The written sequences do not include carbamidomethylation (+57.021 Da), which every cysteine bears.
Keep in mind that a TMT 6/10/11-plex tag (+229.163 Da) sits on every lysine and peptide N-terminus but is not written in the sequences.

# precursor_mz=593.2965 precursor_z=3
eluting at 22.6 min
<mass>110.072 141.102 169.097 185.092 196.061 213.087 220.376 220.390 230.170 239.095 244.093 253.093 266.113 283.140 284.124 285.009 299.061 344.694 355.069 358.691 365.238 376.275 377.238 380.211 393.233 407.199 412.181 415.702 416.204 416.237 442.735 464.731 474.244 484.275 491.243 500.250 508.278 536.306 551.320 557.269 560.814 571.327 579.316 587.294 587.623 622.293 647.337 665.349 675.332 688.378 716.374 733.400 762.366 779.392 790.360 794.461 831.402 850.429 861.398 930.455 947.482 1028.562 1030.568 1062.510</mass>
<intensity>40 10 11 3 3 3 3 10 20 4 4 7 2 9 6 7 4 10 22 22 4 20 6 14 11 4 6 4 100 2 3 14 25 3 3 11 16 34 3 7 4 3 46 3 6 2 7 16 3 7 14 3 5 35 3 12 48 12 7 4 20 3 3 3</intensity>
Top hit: FMAHDPANECK [0.99]
PTMs: only the fixed ones | Formula: C71[13C]8H122N18[15N]2O22S2 | Theoretical neutral mass: 1776.8693 Da | Precursor error: -0.9 ppm | Share of listed intensity explained: 80% | Cleavages seen: 10 of 10 | Order not fixed by the main ion series: none
Peaks accounted for:
- 416.204: b5^2
- 831.402: b5
- 579.316: b3
- 110.072: imm(H)
- 779.392: y4
- 536.306: y2
- 474.244: y6^2
- 358.691: b4^2
- 230.170: intact tag
- 947.482: y6
- 376.275: y1
- 665.349: y3
- 508.278: b2
- 716.374: b4
- 464.731: b6^2
- 850.429: y5
- 500.250: b7^2
- 169.097: int PA
- 141.102: int PA-28
- 283.140: int PAN
- 253.093: int HD
- 557.269: b8^2
- 688.378: a4
- 647.337: y3-18
- 587.623: p-17^3
- 284.124: int DPA
- 412.181: int PANE
- 377.238: b1
- 762.366: y4-17
- 407.199: b5-18^2
- 244.093: int NE
- 930.455: y6-17
- 551.320: a3
- 213.087: int DP
- 1062.510: y7
- 185.092: int DP-28
- 491.243: b7-18^2
- 587.294: p-18^3

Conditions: The biological source of the sample is Oceanidesulfovibrio marinus. The sample: run type: fraction series; strain: CS1; material: cells. For digestion, trypsin was used. How were the spectra acquired? On Q Exactive Plus, using HCD.